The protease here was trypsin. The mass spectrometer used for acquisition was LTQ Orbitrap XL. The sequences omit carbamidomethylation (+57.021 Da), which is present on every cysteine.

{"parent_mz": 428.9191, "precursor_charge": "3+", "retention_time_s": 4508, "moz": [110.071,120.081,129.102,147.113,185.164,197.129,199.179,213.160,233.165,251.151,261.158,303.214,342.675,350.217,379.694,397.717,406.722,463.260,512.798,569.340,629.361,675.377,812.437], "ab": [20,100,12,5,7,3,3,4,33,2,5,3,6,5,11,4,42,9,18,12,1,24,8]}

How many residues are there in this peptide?
The peptide has 11 residues.

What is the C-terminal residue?
Lysine, K.

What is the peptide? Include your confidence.
FLVLHGTVDRK (0.99)

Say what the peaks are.
120.081 = Imm-F; 406.722 = y7²⁺; 233.165 = a2; 675.377 = y6; 110.071 = Imm-H; 512.798 = y9²⁺; 569.340 = y10²⁺; 129.102 = y1-H2O; 463.260 = y8²⁺; 812.437 = y7; 185.164 = int. LV-CO; 261.158 = b2; 350.217 = int. VLH; 147.113 = y1; 397.717 = y7-H2O²⁺; 213.160 = int. LV; 303.214 = y2; 251.151 = int. LH

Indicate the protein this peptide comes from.
Lipid/polyisoprenoid-binding YceI-like domain-containing protein (PP_0891, Q88PF9), residues 48 to 58.

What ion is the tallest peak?
The identity of the m/z 120.081 peak is Imm-F: the immonium ion of phenylalanine.

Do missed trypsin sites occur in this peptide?
1, located after R10.

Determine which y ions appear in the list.
y1, y2, y6, y7, y8, y9 and y10.